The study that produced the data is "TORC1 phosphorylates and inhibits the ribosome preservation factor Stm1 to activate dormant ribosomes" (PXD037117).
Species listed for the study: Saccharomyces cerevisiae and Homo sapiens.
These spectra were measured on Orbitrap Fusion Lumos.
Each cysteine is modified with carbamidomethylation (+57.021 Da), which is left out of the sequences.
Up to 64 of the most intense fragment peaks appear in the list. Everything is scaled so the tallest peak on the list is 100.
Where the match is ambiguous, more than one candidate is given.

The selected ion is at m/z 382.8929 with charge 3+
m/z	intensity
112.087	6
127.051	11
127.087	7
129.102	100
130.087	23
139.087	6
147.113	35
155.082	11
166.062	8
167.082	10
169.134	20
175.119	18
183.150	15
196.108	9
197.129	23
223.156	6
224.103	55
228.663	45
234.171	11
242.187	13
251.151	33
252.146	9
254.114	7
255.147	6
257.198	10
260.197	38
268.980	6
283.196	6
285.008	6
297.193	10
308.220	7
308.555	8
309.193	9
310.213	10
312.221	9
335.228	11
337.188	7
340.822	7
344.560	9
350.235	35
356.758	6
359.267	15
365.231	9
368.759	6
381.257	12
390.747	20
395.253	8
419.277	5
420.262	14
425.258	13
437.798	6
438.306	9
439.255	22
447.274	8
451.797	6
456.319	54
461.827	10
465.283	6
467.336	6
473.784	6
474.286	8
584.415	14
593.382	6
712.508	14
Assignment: S[+79.9663]GPIKKPVLK (firm)
Modified residues: phosphorylation on S1; Molecular formula: C50H92N13O15P; Bond coverage: 7 of 9
Peaks accounted for:
m/z 127.051: b2-H3PO4+
m/z 127.087: int. GP-CO
m/z 129.102: y1-H2O+
m/z 130.087: y1-NH3+
m/z 147.113: y1+
m/z 155.082: int. GP
m/z 169.134: int. PV-CO
m/z 197.129: int. PV
m/z 224.103: b3-H3PO4+
m/z 228.663: y4++
m/z 242.187: y2-H2O+
m/z 257.198: int. KK
m/z 260.197: y2+
m/z 297.193: b6-H3PO4++
m/z 308.220: y8+++
m/z 310.213: int. PVL
m/z 337.188: b4-H3PO4+
m/z 350.235: precursor-H3PO4+++
m/z 356.758: y6++
m/z 359.267: y3+
m/z 395.253: b8-H3PO4++
m/z 438.306: y4-H2O+
m/z 451.797: b9-H3PO4++
m/z 456.319: y4+
m/z 461.827: y8++
m/z 465.283: b5-H3PO4+
m/z 467.336: int. PIKK
m/z 584.415: y5+
m/z 593.382: b6-H3PO4+
m/z 712.508: y6+